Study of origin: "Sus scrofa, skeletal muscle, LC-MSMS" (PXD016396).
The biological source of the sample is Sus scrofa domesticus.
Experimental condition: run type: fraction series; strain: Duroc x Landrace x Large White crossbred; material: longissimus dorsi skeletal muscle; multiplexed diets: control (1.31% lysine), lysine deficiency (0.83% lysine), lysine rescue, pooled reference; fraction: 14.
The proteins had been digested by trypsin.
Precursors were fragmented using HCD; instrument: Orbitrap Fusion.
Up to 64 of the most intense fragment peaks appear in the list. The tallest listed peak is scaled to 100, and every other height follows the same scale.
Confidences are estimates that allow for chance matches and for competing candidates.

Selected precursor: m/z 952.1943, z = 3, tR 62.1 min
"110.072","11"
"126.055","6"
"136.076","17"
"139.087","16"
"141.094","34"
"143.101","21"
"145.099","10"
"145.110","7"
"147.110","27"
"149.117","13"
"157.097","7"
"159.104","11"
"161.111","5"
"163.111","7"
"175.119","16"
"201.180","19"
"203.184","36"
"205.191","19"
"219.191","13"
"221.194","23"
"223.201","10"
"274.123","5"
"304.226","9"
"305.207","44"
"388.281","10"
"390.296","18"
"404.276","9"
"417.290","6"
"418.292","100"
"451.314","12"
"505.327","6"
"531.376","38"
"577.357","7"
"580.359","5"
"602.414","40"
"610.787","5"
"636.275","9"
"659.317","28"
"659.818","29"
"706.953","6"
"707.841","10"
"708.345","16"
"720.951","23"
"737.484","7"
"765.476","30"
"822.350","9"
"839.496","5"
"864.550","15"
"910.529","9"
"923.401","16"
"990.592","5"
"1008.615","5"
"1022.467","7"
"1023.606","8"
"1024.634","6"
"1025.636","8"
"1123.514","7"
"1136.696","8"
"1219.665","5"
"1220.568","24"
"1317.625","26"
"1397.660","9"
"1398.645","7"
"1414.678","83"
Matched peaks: immonium Y (136.076) | y1 (175.119) | a1 (390.296) | b1 (418.292) | b2 (531.376) | SGK(+304.21) internal (577.357) | b3 (602.414) | y10++ (610.787) | y5 (636.275) | y11++ (659.317) | y11++ isotope (659.818) | y12++ (707.841) | y12++ isotope (708.345) | b8++ (720.951) | a4 (737.484) | b4 (765.476) | y6 (822.350) | b5 (864.550) | y7 (923.401) | b7-H2O (990.592) | b7 (1008.615) | y8 (1022.467) | y9 (1123.514) | y10 (1220.568) | y11 (1317.625) | y12-NH3 (1397.660) | y12 (1414.678)
Candidate: (+304.21)-IIAYVSGK(+304.21)PPPTVTWSMNER
Est. probability: 99%
Formula: C116[13C]14H208N32[15N]2O35S
Mass error: -2.2 ppm
Neutral mass: 2853.561 Da
Stretches of unproven order: S6-G7, S16-E19